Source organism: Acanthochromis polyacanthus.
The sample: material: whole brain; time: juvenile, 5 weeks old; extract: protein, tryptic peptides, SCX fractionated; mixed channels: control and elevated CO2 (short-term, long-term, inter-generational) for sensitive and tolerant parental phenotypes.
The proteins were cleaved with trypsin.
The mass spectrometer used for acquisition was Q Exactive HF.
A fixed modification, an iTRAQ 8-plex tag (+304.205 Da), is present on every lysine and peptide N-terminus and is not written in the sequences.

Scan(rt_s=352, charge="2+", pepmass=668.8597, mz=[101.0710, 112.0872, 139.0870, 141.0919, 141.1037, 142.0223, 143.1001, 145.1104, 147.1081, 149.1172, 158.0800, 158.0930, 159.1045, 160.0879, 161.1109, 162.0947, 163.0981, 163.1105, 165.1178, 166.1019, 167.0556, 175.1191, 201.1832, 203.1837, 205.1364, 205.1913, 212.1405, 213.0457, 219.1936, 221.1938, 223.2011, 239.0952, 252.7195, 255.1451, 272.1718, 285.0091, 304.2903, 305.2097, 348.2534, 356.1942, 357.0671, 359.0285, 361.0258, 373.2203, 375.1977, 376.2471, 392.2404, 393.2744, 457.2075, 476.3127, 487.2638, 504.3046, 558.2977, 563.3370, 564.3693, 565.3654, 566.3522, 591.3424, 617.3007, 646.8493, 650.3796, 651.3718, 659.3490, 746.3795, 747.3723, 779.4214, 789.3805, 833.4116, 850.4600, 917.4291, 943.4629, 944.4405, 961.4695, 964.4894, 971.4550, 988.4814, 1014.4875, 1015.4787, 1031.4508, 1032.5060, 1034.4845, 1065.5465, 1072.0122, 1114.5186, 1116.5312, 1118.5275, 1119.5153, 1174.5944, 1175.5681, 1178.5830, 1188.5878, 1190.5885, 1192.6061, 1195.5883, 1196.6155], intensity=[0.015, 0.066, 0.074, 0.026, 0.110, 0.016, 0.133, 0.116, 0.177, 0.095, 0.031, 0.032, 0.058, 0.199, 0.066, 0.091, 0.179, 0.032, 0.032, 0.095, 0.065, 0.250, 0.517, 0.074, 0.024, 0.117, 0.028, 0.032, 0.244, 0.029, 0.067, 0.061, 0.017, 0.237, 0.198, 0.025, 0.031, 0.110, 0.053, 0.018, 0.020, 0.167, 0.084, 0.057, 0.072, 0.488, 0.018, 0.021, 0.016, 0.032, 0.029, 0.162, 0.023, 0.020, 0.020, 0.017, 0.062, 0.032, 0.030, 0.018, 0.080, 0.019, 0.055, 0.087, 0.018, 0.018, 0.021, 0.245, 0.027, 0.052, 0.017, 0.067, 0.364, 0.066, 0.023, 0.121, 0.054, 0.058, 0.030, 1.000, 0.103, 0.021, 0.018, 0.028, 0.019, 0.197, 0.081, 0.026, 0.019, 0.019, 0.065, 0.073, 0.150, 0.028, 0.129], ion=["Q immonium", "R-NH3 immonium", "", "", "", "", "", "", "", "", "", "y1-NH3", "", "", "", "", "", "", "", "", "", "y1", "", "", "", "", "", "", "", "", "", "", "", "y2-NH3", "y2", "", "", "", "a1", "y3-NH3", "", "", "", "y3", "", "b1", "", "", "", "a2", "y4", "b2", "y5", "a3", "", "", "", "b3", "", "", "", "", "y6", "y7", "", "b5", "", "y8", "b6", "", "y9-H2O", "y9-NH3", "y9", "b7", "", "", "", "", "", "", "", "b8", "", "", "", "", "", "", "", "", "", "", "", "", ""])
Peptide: AQSSTANTPR [99%]
PTMs: only the fixed ones
Formula: C47[13C]7H93N18[15N]O20
Precursor error: -0.1 ppm
Share of listed intensity explained: 31%
Bond coverage: 9 of 9
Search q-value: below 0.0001
Measured neutral mass: 1335.705 Da